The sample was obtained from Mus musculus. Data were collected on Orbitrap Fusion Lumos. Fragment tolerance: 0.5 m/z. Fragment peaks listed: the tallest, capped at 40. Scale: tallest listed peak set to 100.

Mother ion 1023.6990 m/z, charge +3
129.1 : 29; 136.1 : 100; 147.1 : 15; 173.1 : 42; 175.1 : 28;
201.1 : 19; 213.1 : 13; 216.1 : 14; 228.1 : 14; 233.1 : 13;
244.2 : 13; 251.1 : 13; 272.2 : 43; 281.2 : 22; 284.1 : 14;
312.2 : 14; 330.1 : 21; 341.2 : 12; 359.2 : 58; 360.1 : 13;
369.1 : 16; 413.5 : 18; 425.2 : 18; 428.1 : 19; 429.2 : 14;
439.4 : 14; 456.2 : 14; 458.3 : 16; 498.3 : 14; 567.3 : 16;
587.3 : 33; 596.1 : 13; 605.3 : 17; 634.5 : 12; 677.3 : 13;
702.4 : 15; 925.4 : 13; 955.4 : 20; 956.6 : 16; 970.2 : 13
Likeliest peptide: not identified
Precursor neutral mass: 3068.075 Da